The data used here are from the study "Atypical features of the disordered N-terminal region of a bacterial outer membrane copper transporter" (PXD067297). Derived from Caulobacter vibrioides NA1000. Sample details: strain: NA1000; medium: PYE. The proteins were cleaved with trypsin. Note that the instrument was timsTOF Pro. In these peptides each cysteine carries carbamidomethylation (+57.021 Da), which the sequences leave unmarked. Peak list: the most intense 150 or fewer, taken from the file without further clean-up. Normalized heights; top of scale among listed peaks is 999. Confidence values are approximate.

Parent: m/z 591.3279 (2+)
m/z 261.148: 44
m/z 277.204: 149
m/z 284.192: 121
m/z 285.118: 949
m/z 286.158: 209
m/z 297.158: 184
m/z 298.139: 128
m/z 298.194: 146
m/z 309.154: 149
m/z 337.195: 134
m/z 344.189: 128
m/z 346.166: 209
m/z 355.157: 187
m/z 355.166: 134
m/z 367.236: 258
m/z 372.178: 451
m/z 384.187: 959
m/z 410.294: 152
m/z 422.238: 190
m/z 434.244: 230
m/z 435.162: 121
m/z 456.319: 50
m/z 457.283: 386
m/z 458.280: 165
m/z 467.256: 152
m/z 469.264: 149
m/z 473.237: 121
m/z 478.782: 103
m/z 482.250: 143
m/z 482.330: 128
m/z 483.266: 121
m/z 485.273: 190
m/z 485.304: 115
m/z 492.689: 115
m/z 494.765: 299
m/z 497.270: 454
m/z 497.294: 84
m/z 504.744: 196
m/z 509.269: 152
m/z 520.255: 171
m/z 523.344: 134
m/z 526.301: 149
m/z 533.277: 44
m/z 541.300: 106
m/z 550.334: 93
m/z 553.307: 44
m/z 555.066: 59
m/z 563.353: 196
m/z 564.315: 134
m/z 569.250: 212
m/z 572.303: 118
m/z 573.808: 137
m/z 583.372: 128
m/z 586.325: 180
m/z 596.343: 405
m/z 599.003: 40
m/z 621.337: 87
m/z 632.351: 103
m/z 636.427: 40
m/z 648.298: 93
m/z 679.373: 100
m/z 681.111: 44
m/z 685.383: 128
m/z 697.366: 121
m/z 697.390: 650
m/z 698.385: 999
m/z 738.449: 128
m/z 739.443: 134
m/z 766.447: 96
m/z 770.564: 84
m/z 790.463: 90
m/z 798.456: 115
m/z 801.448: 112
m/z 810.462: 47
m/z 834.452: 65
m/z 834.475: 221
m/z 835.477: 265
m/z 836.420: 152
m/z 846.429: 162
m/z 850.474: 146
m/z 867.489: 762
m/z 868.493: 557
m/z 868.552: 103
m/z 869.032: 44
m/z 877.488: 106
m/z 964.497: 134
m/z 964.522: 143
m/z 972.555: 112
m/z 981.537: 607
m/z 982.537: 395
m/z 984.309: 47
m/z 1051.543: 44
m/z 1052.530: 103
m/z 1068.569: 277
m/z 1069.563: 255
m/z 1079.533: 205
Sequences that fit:
- LSNGLTVIVHE [confident]
Elemental formula: C52H88N14O17
Monoisotopic mass: 1180.6452 Da
Precursor mass error: -3.3 ppm
Matched intensity: 43%
Cleavages seen: 9 of 10
From protein: M16 family peptidase (CCNA_02661, A0A0H3CB39)
Precursor neutral mass: 1180.641 Da
Termini: one end was not made by the enzyme
Residues the ladder does not order: H10-E11
Peak annotations:
285.118,y2
297.158,b3-H2O
298.139,b3-NH3
355.157,b4-NH3
384.187,y3
434.244,y8 2+
467.256,b5-H2O
485.273,b5
497.270,y4
586.325,b6
596.343,y5
679.373,y6-H2O
685.383,b7
697.390,y6
798.456,b8
810.462,y7
867.489,y8
868.493,y8 iso1
964.522,y9-NH3
981.537,y9
982.537,y9 iso1
1051.543,y10-NH3
1068.569,y10
1069.563,y10 iso1